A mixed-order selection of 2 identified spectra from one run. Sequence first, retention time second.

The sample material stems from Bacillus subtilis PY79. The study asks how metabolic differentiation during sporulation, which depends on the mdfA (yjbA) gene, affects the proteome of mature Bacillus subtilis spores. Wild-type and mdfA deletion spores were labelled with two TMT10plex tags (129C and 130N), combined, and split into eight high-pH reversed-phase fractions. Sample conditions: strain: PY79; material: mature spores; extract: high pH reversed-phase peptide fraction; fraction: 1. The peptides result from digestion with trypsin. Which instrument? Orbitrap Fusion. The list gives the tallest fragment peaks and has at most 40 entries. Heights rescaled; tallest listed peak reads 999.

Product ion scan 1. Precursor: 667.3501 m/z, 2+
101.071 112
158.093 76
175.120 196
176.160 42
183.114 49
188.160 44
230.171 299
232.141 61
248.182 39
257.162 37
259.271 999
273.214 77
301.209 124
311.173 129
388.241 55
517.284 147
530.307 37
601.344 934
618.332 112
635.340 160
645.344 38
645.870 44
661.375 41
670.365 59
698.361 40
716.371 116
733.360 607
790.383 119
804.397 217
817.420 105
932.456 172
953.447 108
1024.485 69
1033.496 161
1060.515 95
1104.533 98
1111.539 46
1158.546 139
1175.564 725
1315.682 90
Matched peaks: 101.071 [Q immonium], 158.093 [y1-NH3], 175.120 [y1], 230.171 [intact tag], 257.162 [y2-NH3], 273.214 [a1], 301.209 [b1], 388.241 [b2], 517.284 [b3], 530.307 [y4], 601.344 [y5], 618.332 [b4], 698.361 [y6-H2O], 716.371 [y6], 733.360 [b5], 804.397 [b6], 817.420 [y7], 932.456 [b7], 1033.496 [y9], 1060.515 [b8]
Peptide matches: {"[+229.1629]-ASETDAQQVR": "firm"}
Recorded at 12.8 min

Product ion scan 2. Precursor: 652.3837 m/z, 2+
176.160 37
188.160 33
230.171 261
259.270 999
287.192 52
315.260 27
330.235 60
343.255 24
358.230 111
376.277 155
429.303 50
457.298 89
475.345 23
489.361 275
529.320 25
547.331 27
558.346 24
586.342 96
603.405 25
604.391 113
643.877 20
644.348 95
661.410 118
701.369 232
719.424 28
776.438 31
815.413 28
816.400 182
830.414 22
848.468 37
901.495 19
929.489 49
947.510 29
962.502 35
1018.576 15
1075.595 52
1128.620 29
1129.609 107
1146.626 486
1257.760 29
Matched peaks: 230.171 [intact tag], 287.192 [b1], 330.235 [a2], 358.230 [b2], 376.277 [y1], 429.303 [a3], 457.298 [b3], 489.361 [y2], 558.346 [a4], 586.342 [b4], 603.405 [y3], 643.877 [p-NH3^2], 701.369 [b5], 815.413 [b6]
Peptide matches: {"[+229.1629]-GAVEN[+0.9840]NLK[+229.1629]": "firm"}
Recorded at 35.5 min